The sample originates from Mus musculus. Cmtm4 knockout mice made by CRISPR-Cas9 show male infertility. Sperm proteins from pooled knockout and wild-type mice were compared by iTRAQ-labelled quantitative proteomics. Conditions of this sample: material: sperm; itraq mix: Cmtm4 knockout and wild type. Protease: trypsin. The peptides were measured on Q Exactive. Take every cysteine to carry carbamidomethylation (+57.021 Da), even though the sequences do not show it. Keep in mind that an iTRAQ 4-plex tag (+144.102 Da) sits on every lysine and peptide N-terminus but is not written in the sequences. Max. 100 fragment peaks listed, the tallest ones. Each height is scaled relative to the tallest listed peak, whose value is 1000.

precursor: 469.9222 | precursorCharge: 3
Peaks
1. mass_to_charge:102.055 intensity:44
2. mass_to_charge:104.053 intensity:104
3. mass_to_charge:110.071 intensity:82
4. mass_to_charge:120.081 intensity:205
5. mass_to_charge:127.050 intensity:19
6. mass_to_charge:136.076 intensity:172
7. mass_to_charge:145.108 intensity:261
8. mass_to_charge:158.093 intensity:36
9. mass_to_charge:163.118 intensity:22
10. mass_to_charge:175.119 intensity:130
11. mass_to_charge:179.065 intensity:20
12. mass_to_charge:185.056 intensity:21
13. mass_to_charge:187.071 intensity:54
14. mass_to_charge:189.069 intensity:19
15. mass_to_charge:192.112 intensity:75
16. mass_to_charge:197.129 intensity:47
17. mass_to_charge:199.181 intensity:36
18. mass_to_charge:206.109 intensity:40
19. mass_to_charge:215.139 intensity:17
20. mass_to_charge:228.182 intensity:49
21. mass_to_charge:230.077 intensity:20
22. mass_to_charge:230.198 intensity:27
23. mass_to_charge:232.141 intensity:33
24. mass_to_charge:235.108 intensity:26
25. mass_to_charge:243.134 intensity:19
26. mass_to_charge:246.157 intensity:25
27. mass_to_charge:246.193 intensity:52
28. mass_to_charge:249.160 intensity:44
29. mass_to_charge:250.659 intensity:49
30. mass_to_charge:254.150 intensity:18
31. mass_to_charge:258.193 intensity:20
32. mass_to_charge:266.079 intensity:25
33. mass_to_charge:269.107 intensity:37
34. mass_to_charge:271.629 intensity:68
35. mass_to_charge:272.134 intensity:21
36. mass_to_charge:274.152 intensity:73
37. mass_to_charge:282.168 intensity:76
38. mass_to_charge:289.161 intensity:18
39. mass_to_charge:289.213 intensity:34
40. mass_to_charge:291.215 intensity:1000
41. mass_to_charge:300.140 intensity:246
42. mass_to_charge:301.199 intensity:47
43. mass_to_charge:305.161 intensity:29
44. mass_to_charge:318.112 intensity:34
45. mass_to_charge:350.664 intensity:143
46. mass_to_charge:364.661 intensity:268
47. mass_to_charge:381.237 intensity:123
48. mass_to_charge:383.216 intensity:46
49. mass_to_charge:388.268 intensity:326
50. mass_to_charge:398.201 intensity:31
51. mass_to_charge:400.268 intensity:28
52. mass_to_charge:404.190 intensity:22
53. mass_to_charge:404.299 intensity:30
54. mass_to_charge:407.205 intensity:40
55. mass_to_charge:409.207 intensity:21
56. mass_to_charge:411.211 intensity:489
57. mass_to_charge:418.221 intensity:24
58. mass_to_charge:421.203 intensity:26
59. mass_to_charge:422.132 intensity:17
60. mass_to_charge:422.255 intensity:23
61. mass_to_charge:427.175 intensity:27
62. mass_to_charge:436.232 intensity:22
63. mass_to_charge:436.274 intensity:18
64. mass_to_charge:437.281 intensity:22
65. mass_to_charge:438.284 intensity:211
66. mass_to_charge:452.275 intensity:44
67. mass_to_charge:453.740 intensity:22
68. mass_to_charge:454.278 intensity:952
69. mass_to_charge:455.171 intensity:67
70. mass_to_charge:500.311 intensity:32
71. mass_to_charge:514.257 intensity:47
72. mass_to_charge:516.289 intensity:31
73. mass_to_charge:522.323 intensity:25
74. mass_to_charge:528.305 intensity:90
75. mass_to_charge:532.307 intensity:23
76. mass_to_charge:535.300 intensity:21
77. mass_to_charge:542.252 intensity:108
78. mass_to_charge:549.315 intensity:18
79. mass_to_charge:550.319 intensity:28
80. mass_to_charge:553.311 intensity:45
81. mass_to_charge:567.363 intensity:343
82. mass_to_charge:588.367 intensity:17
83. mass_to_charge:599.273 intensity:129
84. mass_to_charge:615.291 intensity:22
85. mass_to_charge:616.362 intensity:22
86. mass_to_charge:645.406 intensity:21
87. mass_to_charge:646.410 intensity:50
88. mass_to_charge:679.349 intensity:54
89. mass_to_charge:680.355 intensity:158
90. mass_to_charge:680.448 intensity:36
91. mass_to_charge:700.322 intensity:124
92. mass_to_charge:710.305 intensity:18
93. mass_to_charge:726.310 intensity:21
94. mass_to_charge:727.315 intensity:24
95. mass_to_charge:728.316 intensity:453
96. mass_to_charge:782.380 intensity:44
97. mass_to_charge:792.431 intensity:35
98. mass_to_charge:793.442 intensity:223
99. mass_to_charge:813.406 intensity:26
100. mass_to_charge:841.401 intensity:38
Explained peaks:
immonium E 102.055
immonium M 104.053
immonium H 110.071
immonium Y 136.076
whole tag 145.108
internal GE 187.071
internal MG 189.069
b2++ 206.109
internal EI-CO 215.139
internal EI 243.134
a1 246.157
internal HM 269.107
b3++ 271.629
b1 274.152
y1 291.215
b4++ 300.140
internal MGE 318.112
b5++ 364.661
a2 383.216
b2 411.211
b6++ 421.203
y2 454.278
internal HMGE 455.171
a3 514.257
b3 542.252
y3 567.363
b4 599.273
y4 680.448
a5 700.322
b5-H2O 710.305
b5 728.316
a6 813.406
b6 841.401
Best hit: EHMGEILYK
Certainty: confident
Chemical formula: C58[13C]6H102N14[15N]2O17S | Calculated monoisotopic mass: 1406.7472 Da | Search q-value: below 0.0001 | From protein: V-type proton ATPase catalytic subunit A (Atp6v1a, P50516) | Position in protein: 572-580